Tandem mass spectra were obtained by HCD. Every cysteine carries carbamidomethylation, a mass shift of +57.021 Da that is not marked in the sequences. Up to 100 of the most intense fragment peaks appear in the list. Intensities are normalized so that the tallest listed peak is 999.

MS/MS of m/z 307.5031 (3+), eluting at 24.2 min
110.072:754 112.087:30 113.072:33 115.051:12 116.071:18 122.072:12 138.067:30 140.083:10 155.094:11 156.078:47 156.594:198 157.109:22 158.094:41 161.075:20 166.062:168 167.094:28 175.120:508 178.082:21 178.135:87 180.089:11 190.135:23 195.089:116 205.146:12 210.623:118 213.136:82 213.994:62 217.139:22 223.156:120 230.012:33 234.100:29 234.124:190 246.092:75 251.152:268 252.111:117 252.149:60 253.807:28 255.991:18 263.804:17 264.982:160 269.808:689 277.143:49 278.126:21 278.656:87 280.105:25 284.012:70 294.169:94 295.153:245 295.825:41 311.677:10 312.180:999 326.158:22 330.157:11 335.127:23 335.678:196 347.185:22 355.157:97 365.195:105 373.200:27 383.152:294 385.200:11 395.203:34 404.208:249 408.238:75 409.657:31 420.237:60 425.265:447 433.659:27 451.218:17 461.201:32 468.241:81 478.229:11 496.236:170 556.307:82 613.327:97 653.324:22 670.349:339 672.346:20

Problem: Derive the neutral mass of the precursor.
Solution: From (m/z − 1.00728) × 3 we get 919.487 Da.

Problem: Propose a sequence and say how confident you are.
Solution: LHGGMIHR (confidence 99%)

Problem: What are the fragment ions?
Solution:
175.120,y1
312.180,y2
156.594,y2²⁺
425.265,y3
213.136,y3²⁺
556.307,y4
278.656,y4²⁺
613.327,y5
670.349,y6
335.678,y6²⁺
404.208,y7²⁺
269.808,y7³⁺
251.152,b2
365.195,b4
496.236,b5
157.109,y1-H2O
158.094,y1-NH3
294.169,y2-H2O
295.153,y2-NH3
408.238,y3-NH3
653.324,y6-NH3
347.185,b4-H2O
478.229,b5-H2O
223.156,a2
468.241,a5
115.051,internal GG
167.094,internal HG-CO
195.089,internal HG
246.092,internal GGM
252.111,internal HGG
383.152,internal HGGM
110.072,imm. H
112.087,imm. R-NH3